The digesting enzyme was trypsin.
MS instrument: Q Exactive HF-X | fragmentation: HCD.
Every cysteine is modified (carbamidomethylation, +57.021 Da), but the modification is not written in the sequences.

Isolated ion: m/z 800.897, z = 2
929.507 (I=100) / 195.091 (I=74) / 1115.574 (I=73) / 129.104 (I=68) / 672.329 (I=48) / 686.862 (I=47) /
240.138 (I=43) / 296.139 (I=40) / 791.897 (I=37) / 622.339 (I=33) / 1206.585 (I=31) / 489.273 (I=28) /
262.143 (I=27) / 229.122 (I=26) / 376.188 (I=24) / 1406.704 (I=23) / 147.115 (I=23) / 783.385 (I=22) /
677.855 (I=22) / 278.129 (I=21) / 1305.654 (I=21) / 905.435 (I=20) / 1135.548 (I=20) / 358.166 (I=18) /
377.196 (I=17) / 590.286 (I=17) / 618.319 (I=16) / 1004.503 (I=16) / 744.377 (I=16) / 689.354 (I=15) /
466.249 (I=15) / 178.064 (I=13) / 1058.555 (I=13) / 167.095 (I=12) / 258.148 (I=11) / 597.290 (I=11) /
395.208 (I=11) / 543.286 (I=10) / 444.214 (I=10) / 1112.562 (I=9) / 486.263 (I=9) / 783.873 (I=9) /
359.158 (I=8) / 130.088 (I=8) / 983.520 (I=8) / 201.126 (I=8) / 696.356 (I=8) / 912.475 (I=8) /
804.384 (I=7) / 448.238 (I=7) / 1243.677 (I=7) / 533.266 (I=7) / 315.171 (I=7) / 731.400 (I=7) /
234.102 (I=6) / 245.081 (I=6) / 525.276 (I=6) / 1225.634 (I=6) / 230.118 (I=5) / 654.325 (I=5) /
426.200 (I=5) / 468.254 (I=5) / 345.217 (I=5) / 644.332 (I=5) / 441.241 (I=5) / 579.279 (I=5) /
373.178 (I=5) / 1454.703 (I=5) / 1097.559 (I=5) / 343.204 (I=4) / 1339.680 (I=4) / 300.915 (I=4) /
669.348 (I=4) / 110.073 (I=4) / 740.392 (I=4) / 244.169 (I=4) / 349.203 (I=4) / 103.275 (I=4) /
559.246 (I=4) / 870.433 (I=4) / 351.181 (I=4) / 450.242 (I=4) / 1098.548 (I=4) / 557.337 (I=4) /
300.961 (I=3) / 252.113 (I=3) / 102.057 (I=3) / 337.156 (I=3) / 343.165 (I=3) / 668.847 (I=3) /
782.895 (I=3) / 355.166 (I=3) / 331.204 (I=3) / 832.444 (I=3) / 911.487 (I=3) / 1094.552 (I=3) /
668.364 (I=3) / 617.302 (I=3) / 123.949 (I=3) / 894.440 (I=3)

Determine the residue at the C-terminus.
Lysine [K].

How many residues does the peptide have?
16 residues long.

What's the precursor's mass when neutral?
Taking the proton mass 1.00728 off the m/z and then multiplying by 2 gives 1599.779 Da.

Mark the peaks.
- y1, 147.12
- y2, 262.14
- y5, 533.27
- y6, 590.29
- y7, 689.35
- y8, 804.38
- y9, 905.44
- y10, 1004.50
- y11, 1135.55
- y12, 1206.59
- y13, 1305.65
- y14, 1406.70
- b2, 195.09
- b3, 296.14
- b4, 395.21
- b5, 466.25
- b6, 597.29
- b7, 696.36
- y1-18, 129.10
- y1-17, 130.09
- y3-18, 359.16
- y7-17, 672.33
- y9-18(2+), 444.21
- y13-18(2+), 644.33
- b3-18, 278.13
- b4-18, 377.20
- b5-18, 448.24
- b6-18, 579.28
- a2, 167.10
- a7, 668.36
- parent-18(2+), 791.90
- int(TDVG), 373.18
- H immonium, 110.07

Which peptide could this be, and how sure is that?
GHTVAMVTDVGGVDDK
P(correct): 99%
Runners-up: nothing close
Likely interfering peptide: LDEKGEPTLELNDK (2+, m/z 800.92): b2 229.12, b3 358.17, y3 376.19, b4 486.26, y4 489.27, b5 543.29, y5 618.32, y6 731.40, b8 870.43, y8 929.51, b9 983.52, y9 1058.56, b10 1112.56, y10 1115.57, y11 1243.68